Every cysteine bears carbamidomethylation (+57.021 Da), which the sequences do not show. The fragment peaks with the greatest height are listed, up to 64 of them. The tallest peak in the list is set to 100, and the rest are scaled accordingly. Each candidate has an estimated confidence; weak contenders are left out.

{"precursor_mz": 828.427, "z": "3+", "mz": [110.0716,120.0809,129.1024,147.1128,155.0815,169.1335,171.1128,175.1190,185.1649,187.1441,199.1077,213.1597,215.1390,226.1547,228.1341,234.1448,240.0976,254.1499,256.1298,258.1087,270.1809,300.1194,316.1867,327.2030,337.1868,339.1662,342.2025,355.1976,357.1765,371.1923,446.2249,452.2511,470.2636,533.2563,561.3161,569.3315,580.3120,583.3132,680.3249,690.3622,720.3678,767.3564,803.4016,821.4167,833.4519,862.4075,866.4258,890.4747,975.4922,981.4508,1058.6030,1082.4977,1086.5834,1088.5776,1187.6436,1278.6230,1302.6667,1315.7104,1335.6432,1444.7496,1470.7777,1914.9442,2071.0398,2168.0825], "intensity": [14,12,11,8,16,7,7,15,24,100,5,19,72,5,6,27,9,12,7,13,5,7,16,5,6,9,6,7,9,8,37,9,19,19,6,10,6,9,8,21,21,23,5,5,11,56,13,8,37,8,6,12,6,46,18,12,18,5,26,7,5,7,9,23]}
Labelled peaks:
147.1128	y1
234.1448	y2
446.2249	y4
533.2563	y5
680.3249	y6
767.3564	y7
866.4258	y8
981.4508	y9
1082.4977	y10
1278.6230	y12
1335.6432	y13
1914.9442	y18
2071.0398	y20
2168.0825	y21
215.1390	b2
316.1867	b3
470.2636	b5
569.3315	b6
129.1024	y1-H2O
452.2511	b5-H2O
1187.6436	b12-H2O
187.1441	a2
155.0815	int PG
171.1128	int LG
199.1077	int TP
254.1499	int PGV
256.1298	int TPG
300.1194	int SPD
355.1976	int TPGV
110.0716	immonium H
120.0809	immonium F
Ranking:
  TLTPGVTLDHLGPVTDVSFSPDSK (prob. 99%)
Modified residues: none
Formula: C110H175N27O38
Bonds covered: 16 of 23
Order taken from the database: T1-L2, T7-L11, P13-V14, P21-D22

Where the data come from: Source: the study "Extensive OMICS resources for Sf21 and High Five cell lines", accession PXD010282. The study's record names Spodoptera frugiperda and Trichoplusia ni. Peptides were produced with trypsin as the protease. Multiply charged fragments may be listed at their singly charged m/z, since the data were charge-deconvoluted.